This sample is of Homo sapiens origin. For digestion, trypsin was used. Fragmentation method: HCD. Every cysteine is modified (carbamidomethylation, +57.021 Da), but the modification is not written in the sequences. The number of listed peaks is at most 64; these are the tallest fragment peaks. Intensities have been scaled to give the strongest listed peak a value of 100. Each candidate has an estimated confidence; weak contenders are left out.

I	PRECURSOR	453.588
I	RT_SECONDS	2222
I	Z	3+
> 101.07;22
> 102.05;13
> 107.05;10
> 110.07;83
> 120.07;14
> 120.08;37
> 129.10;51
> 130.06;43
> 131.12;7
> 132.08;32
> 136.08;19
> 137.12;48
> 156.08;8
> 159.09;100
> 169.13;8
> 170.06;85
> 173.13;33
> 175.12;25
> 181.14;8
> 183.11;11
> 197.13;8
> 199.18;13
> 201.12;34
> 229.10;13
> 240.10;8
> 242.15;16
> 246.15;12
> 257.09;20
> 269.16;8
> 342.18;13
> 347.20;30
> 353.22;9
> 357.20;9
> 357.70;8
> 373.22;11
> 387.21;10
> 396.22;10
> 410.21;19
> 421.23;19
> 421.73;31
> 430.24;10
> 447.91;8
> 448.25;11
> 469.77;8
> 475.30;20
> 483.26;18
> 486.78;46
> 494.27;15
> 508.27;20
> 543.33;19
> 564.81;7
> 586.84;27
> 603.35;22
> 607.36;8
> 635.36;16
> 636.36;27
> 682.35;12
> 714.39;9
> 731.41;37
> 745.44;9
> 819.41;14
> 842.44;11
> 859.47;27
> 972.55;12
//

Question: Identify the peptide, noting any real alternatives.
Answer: {"WSLLQQQKTAR": "almost certain, 99%"}

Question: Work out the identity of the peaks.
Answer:
y1 175.12
y2 246.15
y3 347.20
y4 475.30
y5 603.35
y6 731.41
y7 859.47
y7^2+ 430.24
y8 972.55
y8^2+ 486.78
y9^2+ 543.33
y10^2+ 586.84
y6-NH3 714.39
y6-H2O^2+ 357.20
y6-NH3^2+ 357.70
y7-NH3 842.44
y7-H2O^2+ 421.23
y7-NH3^2+ 421.73
prec-NH3^3+ 447.91
imm. Q 101.07
imm. W 159.09
prec-NH3^3+ isotope 448.25